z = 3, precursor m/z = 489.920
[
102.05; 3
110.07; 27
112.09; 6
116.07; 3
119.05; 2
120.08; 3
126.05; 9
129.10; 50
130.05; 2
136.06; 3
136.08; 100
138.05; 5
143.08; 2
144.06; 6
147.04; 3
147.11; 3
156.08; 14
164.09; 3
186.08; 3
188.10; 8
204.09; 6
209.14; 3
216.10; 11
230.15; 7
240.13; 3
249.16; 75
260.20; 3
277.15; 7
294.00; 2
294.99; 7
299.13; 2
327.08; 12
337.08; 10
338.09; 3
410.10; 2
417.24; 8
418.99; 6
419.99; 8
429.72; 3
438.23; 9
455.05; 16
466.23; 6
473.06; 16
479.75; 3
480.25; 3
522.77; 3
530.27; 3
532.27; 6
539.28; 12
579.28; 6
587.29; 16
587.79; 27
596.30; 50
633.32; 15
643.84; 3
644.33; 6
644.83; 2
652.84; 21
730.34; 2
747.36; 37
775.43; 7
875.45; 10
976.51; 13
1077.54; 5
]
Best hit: YINTTKNTDRIE, probability 99%
Mods: none
Theoretical neutral mass: 1466.7365 Da
Explained intensity: 64%
Backbone bonds with an ion: 9 of 11
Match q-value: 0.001
Protein: Uncharacterized protein LOC103522857 (LOC103522857, A0A1S3DQC2)
Organism: Diaphorina citri
Measured neutral mass: 1466.738 Da
Residues whose order the peaks leave open: R10-E12
Assignments:
[
102.05; 3 (immonium E)
110.07; 27 (none)
112.09; 6 (immonium R-NH3)
116.07; 3 (none)
119.05; 2 (none)
120.08; 3 (none)
126.05; 9 (none)
129.10; 50 (none)
130.05; 2 (y1-H2O)
136.06; 3 (none)
136.08; 100 (immonium Y)
138.05; 5 (none)
143.08; 2 (none)
144.06; 6 (none)
147.04; 3 (none)
147.11; 3 (none)
156.08; 14 (none)
164.09; 3 (none)
186.08; 3 (none)
188.10; 8 (internal-NT-CO)
204.09; 6 (none)
209.14; 3 (none)
216.10; 11 (internal-NT)
230.15; 7 (internal-TK)
240.13; 3 (none)
249.16; 75 (a2)
260.20; 3 (none)
277.15; 7 (b2)
294.00; 2 (none)
294.99; 7 (none)
299.13; 2 (none)
327.08; 12 (none)
337.08; 10 (none)
338.09; 3 (none)
410.10; 2 (none)
417.24; 8 (y3)
418.99; 6 (none)
419.99; 8 (none)
429.72; 3 (y7-NH3^2)
438.23; 9 (y7^2)
455.05; 16 (none)
466.23; 6 (none)
473.06; 16 (none)
479.75; 3 (y8-H2O^2)
480.25; 3 (y8-NH3^2)
522.77; 3 (none)
530.27; 3 (y9-H2O^2)
532.27; 6 (y4)
539.28; 12 (y9^2)
579.28; 6 (none)
587.29; 16 (y10-H2O^2)
587.79; 27 (y10-NH3^2)
596.30; 50 (y10^2)
633.32; 15 (y5)
643.84; 3 (y11-H2O^2)
644.33; 6 (y11-NH3^2)
644.83; 2 (none)
652.84; 21 (y11^2)
730.34; 2 (y6-NH3)
747.36; 37 (y6)
775.43; 7 (none)
875.45; 10 (y7)
976.51; 13 (y8)
1077.54; 5 (y9)
]

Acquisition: Sample from Diaphorina citri. The study develops methods to extract endogenous peptides from the Asian citrus psyllid, the insect vector of the bacteria causing Huanglongbing, and describes its native peptidome with a focus on candidate neuropeptides. Phenol, chloroform/methanol and TCA/acetone extraction methods were compared. Peptides extracted with phenol, chloroform/methanol or TCA/acetone methods, separated by centrifugal ultrafiltration, desalted, and analysed by high-resolution LC-MS/MS on an Orbitrap Fusion Lumos. The spectra come from peptides that were not subjected to protease digestion. The peptides were measured on Orbitrap Fusion Lumos.